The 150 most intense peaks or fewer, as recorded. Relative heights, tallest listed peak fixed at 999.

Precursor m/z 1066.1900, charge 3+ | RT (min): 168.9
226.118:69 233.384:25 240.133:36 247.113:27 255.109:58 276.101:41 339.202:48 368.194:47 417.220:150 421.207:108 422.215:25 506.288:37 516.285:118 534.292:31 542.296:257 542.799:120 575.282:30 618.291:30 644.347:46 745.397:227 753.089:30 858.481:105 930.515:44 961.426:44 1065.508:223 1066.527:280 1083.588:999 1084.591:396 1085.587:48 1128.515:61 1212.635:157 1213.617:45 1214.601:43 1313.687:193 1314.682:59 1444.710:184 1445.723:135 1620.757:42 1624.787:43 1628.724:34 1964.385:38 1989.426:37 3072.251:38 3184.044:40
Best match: SLYGISQN[Deamidated]AGDFLQGSIMTEPQITQVNQR - 30%; or SLYGISQNAGDFLQ[Deamidated]GSIMTEPQITQVNQR - 20%; or SLYGISQ[Deamidated]NAGDFLQGSIMTEPQITQVNQR - 20%; or SLYGISQNAGDFLQGSIMTEPQITQVNQR with an M+1 precursor - 20%
Protein match: Peroxisomal acyl-coenzyme A oxidase 1 (ACOX1, Q15067) | Location: 563-591 | Protein's organism: Homo sapiens
Peaks accounted for for the first candidate: y9+ (1083.588), y9+ M+1 (1084.591), y9++ (542.296), y6+ (745.397), y11+ (1313.687), y12+ (1444.710), y10+ (1212.635), y3+ (417.220), y12+ M+1 (1445.723), y9++ M+1 (542.799), y4+ (516.285), b4+ (421.207), y7+ (858.481), internal PQ (226.118), y11+ M+1 (1314.682), internal PQI (339.202), y9+ M+2 (1085.587), y5+ (644.347), b5+ (534.292), b4+ M+1 (422.215)

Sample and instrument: Sampled organism(s): Homo sapiens. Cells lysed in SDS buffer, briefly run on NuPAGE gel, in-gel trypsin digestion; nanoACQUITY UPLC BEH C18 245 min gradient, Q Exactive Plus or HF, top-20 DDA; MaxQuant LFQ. The sample: material: cultured cells; medium: RPMI 1640 with 10% fetal calf serum. Fragmented using HCD.